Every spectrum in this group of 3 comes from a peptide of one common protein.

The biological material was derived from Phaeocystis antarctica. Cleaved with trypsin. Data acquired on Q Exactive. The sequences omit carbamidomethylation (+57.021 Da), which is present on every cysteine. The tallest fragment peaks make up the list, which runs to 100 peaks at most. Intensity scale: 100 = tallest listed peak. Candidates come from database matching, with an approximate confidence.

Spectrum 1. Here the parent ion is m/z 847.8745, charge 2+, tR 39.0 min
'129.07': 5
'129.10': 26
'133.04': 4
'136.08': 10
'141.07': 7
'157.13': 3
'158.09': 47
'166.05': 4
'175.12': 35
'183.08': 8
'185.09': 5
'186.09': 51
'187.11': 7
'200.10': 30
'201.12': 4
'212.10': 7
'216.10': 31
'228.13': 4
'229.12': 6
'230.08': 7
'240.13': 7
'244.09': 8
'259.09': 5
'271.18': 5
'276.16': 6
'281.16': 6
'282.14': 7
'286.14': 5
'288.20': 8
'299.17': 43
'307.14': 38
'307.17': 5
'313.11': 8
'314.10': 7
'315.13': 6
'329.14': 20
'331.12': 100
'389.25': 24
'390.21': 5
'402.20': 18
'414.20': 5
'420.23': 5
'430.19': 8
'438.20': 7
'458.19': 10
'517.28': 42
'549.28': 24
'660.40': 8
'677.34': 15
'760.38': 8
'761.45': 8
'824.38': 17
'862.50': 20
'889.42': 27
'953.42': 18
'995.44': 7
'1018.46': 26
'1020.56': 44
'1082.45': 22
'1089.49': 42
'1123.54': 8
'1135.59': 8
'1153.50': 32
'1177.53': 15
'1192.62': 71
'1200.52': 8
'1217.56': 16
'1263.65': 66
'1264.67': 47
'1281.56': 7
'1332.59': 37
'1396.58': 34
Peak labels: 186.09 [b2], 158.09 [a2], 299.17 [b3], 1089.49 [y9-CH4SO], 1332.59 [y11-CH4SO], 175.12 [y1], 1396.58 [y11], 1153.50 [y9], 889.42 [y7-CH4SO], 1018.46 [y8-CH4SO], 549.28 [y4], 389.25 [y3], 1082.45 [y8], 329.14 [QAE internal], 953.42 [y7], 824.38 [y6], 1217.56 [y10-CH4SO], 677.34 [y5], 458.19 [QAEE internal], 288.20 [y2], 760.38 [y6-CH4SO], 1281.56 [y10], 282.14 [b3-NH3], 281.16 [b3-H2O], 315.13 [DQA internal], 271.18 [a3], 414.20 [b4], 133.04 [imm(C(cam))]
Sequences that fit:
  NALDQAEEM[+15.9949]QCTLR: very strong, 99%

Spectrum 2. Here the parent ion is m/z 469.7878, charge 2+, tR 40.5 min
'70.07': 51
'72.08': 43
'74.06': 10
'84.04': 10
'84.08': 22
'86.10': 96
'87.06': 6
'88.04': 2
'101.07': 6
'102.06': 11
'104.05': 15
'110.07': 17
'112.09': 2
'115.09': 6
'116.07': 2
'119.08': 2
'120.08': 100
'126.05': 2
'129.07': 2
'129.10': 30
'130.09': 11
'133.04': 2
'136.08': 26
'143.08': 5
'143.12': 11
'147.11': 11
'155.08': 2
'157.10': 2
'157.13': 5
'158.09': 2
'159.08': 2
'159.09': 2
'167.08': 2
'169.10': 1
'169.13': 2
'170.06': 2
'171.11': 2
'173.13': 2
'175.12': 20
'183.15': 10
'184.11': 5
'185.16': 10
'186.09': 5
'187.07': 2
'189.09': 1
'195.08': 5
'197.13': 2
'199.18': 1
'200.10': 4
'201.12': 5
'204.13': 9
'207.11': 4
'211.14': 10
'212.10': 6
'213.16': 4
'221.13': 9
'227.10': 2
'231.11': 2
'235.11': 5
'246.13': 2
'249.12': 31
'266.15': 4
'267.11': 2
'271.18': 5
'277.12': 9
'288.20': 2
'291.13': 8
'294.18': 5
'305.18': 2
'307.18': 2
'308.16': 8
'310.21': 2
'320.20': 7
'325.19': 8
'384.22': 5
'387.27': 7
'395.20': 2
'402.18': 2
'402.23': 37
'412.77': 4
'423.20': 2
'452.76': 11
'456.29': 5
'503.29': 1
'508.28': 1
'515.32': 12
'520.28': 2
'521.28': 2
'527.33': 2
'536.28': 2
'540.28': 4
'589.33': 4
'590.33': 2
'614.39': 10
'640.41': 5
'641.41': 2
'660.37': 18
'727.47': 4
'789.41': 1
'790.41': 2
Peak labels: 86.10 [imm(L/I)], 70.07 [imm(P)], 72.08 [imm(V)], 402.23 [y4], 129.10 [y1-H2O], 84.08 [imm(K-NH3)], 515.32 [y5], 147.11 [y1], 130.09 [y1-NH3], 74.06 [imm(T)], 614.39 [y6], 204.13 [y2], 325.19 [b3], 308.16 [b3-NH3], 87.06 [a1], 212.10 [b2], 384.22 [y4-H2O], 184.11 [a2], 195.08 [b2-NH3], 412.77 [y8++], 727.47 [y7], 305.18 [y3], 310.21 [PLV internal], 307.18 [b3-H2O]
Sequences that fit:
  NPLVLPTGK: very strong, 99%

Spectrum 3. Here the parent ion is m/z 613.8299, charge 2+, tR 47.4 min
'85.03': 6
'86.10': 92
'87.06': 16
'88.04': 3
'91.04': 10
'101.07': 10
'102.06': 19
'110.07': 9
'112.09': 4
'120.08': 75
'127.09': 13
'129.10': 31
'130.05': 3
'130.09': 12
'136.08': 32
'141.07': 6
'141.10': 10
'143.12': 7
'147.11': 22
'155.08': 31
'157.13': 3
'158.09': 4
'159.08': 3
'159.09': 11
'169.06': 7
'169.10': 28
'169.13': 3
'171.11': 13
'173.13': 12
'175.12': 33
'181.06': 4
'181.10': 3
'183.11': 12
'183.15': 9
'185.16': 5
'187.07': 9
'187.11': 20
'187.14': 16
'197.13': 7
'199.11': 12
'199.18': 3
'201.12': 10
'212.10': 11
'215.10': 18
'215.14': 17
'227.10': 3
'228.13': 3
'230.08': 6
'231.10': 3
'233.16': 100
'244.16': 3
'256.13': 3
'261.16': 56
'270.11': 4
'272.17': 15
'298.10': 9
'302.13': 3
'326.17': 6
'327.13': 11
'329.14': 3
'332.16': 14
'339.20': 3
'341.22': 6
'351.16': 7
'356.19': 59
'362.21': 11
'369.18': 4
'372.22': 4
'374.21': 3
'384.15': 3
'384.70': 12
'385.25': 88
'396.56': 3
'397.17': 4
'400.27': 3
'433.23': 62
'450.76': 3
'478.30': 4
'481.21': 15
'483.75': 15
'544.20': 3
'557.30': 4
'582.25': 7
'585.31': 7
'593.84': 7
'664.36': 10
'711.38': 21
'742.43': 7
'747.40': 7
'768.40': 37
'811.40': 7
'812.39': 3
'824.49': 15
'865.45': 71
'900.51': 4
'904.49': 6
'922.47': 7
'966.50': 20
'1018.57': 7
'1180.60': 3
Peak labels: 233.16 [a2], 86.10 [imm(L/I)], 385.25 [y3], 120.08 [imm(F)], 865.45 [y9], 433.23 [y9++], 356.19 [y7++], 261.16 [b2], 768.40 [y8], 175.12 [y1], 155.08 [PG internal], 711.38 [y7], 966.50 [y10], 215.14 [IT internal], 187.14 [IT-CO internal], 483.75 [y10++], 171.11 [TP-CO internal], 127.09 [PG-CO internal], 199.11 [TP internal], 384.70 [y8++], 362.21 [b3], 212.10 [GPG internal], 327.13 [PGGD internal], 197.13 [IT-H2O internal], 230.08 [GGD internal], 326.17 [DPI internal], 158.09 [y1-NH3], 112.09 [imm(R-NH3)], 557.30 [y5], 270.11 [GDP internal], 88.04 [imm(D)], 256.13 [TPG internal], 181.10 [TP-H2O internal]
Sequences that fit:
  FITPGPGGDPIR: very strong, 99%

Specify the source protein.
CobN/magnesium chelatase domain-containing protein (PANT1444_LOCUS16358, A0A7S0F2E2).

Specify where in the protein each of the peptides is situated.
FITPGPGGDPIR (287-298), NPLVLPTGK (299-307), NALDQAEEMQCTLR (446-459).

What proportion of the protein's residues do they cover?
5%, that is 35 of 691 residues.